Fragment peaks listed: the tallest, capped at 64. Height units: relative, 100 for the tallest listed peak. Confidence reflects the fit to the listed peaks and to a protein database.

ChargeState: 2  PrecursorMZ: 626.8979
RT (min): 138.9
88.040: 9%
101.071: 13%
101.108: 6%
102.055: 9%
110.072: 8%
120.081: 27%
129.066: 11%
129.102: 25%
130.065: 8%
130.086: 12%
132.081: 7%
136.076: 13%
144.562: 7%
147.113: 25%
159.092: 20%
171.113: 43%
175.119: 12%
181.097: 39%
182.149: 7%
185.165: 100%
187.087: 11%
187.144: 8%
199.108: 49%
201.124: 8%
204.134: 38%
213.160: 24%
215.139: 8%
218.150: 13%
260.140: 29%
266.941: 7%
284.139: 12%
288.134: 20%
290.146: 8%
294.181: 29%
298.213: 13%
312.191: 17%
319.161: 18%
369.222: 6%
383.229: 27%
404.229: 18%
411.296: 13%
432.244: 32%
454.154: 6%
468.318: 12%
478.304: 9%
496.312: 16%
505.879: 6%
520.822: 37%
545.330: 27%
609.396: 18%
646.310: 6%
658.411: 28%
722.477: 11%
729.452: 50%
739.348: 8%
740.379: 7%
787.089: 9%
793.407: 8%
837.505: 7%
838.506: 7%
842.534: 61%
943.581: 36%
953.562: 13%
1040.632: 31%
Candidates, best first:
#1 VIPTLALLLDGK [secure]
Monoisotopic mass: 1251.7802 Da
Precursor mass error: +0.8 ppm
Cleavages seen: 10 of 11
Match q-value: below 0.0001
Protein: Thioredoxin domain-containing protein 9 (txndc9, A0A8C4NR19)
Taxon: Dicentrarchus labrax
Neutral mass: 1251.781 Da
Order not fixed by the main ion series: V1-I2
Explained peaks: 185.165 a2, 842.534 y8, 729.452 y7, 199.108 int(PT), 171.113 int(PT-CO), 181.097 int(PT-H2O), 204.134 y2, 520.822 y10++, 943.581 y9, 432.244 y4, 1040.632 y10, 294.181 int(IPT-H2O), 658.411 y6, 545.330 y5, 383.229 int(PTLA), 147.113 y1, 129.102 y1-H2O, 213.160 b2, 609.396 int(PTLALL), 319.161 y3, 312.191 int(IPT), 496.312 int(PTLAL), 411.296 int(LALL), 298.213 int(LAL), 130.086 y1-NH3, 88.040 imm. D, 215.139 int(TL), 187.144 int(TL-CO), 101.108 imm. K

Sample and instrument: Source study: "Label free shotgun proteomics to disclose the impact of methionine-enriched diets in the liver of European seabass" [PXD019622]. Organism: Dicentrarchus labrax. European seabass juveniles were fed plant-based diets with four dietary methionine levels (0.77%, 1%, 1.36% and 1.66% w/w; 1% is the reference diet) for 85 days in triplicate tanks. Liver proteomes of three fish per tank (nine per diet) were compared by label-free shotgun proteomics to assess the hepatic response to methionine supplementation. Proteins were subjected to digestion with trypsin. Acquisition was done on Q Exactive.